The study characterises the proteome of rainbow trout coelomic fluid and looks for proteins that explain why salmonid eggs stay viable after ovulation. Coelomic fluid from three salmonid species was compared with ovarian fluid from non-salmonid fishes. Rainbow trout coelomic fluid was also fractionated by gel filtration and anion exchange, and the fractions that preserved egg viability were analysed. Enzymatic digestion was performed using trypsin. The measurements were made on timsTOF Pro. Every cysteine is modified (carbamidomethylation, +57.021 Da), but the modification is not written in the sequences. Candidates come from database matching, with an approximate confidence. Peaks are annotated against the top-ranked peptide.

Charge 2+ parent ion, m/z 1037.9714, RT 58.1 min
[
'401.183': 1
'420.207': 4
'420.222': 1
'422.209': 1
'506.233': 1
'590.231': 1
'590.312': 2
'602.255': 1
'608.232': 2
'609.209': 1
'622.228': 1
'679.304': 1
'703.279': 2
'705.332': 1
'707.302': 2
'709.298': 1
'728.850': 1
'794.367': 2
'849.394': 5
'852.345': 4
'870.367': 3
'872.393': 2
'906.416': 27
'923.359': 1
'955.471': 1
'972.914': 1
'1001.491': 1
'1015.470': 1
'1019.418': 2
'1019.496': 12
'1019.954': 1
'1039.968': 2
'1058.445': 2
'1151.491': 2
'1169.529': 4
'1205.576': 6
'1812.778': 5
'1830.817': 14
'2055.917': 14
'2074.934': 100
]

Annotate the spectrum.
{"420.21": "y4", "590.31": "y6", "705.33": "y7", "849.39": "y9", "906.42": "y10", "1019.50": "y11", "1205.58": "y12", "872.39": "y17^2", "1830.82": "y18", "506.23": "b5", "707.30": "b7", "870.37": "b8", "1169.53": "b10", "1001.49": "y11-18", "1812.78": "y18-18", "401.18": "b4-18", "602.26": "b6-18", "852.35": "b8-18", "679.30": "a7", "2074.93": "prec"}

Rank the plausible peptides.
1. MISSSNSYWIGGSDAVSEGK | 99%

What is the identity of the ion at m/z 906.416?
It is y10 at m/z 906.416: the last 10 residues (GGSDAVSEGK), charge 1+.

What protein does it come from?
Galactose-specific lectin nattectin (LOC113075022, A0A6P6N554, Carassius auratus), residues 74 to 93; the same sequence is also encoded elsewhere (other genes: 1).

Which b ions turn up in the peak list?
b5, b7, b8 and b10.

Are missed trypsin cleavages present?
Missed cleavages: none.